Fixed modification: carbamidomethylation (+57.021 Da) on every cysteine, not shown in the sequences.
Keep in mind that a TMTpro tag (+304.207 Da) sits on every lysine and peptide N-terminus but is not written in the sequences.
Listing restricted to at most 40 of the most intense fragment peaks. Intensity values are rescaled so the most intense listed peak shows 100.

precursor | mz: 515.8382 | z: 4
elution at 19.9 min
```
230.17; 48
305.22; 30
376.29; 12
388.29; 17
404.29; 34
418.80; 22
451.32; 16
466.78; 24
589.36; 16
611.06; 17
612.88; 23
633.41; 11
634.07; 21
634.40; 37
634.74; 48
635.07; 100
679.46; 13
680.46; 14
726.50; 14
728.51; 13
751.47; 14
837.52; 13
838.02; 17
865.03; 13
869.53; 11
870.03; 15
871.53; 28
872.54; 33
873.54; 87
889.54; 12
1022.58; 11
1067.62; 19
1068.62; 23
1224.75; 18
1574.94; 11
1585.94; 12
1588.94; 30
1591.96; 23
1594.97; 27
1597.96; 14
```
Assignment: VKPEDKK - very likely, 90%
Mods: only the fixed ones
Elemental formula: C69[13C]28H166N14[15N]8O24
Calculated mass: 2059.3148 Da
Precursor mass error: +4.3 ppm
Matched intensity: 18%
Cleavages seen: 4 of 6
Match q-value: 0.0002
Taxon: Homo sapiens
Fragment annotation: 451.32 -> y1, 1224.75 -> y5, 612.88 -> y5^2, 404.29 -> b1, 418.80 -> b2^2, 589.36 -> b5^2, 376.29 -> a1, 305.22 -> whole tag

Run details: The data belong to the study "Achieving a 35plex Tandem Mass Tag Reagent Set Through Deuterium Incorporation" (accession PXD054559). Sampled organism(s): Homo sapiens. Experimental condition: material: cells. Digest: trypsin. Which fragmentation method? HCD.